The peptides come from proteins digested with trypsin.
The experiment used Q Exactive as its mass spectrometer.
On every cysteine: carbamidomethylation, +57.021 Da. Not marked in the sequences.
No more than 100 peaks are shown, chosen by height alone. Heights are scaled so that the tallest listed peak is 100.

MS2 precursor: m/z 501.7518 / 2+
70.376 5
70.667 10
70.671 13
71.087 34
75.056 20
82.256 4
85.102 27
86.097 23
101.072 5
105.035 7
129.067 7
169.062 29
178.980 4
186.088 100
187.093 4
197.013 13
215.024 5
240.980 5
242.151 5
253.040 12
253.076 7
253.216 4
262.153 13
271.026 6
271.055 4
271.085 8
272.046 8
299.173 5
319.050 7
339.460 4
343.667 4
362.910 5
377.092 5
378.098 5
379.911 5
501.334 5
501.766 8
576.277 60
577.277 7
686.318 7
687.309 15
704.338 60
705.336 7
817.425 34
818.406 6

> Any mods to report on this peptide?
No modification to report.

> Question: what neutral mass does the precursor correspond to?
Multiplying (m/z − 1.00728) by 2 gives a neutral mass of 1001.489 Da.

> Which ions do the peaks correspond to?
262.153 = y2 +SR, 576.277 = y5 +GQE, 704.338 = y6 +Q, 817.425 = y7 +I, 186.088 = b2 +GQ, 299.173 = b3 +I, 687.309 = y6-NH3, 343.667 = y6-H2O++, 169.062 = b2-NH3, 242.151 = QI internal, 86.097 = imm. L/I, 101.072 = imm. Q, 187.093 = b2 isotope, 577.277 = y5 isotope, 705.336 = y6 isotope

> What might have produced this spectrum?
GQIQGQESR
Estimated probability: 99%

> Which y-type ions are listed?
y2, y5, y6 and y7.

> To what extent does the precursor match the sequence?
The computed m/z is 501.7518; the error is therefore 0.0 ppm.

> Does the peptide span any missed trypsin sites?
No missed cleavages.

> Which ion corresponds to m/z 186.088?
At m/z 186.088: b2, corresponding to the first 2 residues (GQ), charge 1+.